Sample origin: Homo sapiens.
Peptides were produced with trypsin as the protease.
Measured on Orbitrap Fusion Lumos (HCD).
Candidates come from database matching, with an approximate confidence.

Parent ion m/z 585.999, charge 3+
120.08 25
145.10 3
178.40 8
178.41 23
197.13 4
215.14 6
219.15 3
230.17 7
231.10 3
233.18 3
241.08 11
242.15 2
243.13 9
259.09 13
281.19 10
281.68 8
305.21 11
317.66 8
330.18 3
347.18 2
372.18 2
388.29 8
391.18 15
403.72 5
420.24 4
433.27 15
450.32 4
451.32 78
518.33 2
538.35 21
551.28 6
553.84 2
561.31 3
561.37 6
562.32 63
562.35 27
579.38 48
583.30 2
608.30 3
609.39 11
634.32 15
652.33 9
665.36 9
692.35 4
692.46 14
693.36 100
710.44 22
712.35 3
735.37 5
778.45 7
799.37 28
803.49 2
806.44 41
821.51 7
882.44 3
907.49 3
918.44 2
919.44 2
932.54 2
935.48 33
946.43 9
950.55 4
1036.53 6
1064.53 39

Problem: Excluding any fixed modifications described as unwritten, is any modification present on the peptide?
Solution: Yes. The peptide carries the following: a TMTpro tag on the N-terminus and a TMTpro tag on K9.

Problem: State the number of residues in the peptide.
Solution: It has 9 residues.

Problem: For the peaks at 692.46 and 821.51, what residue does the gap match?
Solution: A gap of 129.05 fits glutamate (E), residue mass 129.04.

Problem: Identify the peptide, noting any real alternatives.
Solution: (tmtpro)-QEMIEELQK(tmtpro)
Match confidence: secure, 99%

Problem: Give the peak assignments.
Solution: int. IE-CO = 215.14; int. EE-CO = 231.10; int. EE-H2O = 241.08; int. LQ = 242.15; int. IE = 243.13; int. EE = 259.09; y2-NH3++ = 281.68; cleaved tag = 305.21; int. IEE = 372.18; b1 = 433.27; y1 = 451.32; y2-H2O = 561.37; b2 = 562.32; y2-NH3 = 562.35; y2 = 579.38; a3 = 665.36; y3 = 692.46; b3 = 693.36; a4 = 778.45; y4-H2O = 803.49; b4 = 806.44; y4 = 821.51; a5 = 907.49; y5-H2O = 932.54; b5 = 935.48; y5 = 950.55; a6 = 1036.53; b6 = 1064.53
Probably mixed in: (tmtpro)-DMTM(ox)FVTASK(tmtpro), 3+, precursor 585.65. Ions: y2 = 538.35; b2 = 551.28; y3 = 609.39; b3 = 652.33; y4 = 710.44; b4 = 799.37; b5 = 946.43